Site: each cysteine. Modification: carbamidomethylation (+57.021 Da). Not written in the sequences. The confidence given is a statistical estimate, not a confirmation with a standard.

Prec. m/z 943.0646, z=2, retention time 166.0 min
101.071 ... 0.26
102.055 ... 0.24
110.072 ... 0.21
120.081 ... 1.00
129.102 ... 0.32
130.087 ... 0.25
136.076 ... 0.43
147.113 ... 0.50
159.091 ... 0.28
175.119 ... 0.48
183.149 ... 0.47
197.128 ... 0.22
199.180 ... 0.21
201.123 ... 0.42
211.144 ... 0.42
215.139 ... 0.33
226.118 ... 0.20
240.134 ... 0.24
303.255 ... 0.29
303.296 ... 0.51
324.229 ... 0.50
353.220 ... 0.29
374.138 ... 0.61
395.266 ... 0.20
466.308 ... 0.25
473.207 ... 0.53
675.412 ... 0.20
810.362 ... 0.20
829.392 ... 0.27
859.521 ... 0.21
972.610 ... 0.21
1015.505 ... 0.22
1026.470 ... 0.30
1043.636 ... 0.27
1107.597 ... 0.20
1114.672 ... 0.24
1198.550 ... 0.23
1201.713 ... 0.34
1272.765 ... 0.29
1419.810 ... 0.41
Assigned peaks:
120.08,F immonium
129.10,y1-H2O
130.09,y1-NH3
147.11,y1
240.13,b3
324.23,int. PIL
353.22,b4
395.27,int. APIL
466.31,b5
675.41,y7
859.52,y9
972.61,y10
1043.64,y11
1114.67,y12
1201.71,y13
1272.77,y14
1419.81,y15
Peptide candidates:
1. AAPILFASAALALGSSLALK (confidence 0.99)
Modified residues: none
Elemental formula: C88H149N21O24
Monoisotopic mass: 1884.1084 Da
Precursor mass error: +3.3 ppm
Intensity explained: 43%
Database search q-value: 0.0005
Source protein: Synaptic vesicle glycoprotein 2A (SV2A, Q7L0J3)
Location: 713-732
Precursor neutral mass: 1884.115 Da

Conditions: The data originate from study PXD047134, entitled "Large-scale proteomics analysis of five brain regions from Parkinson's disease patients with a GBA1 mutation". Sample organism: Homo sapiens. Recorded for this sample: material: brain tissue; clinical group: control. Proteolysis was carried out with trypsin. Fragmentation: HCD; instrument: Q Exactive HF.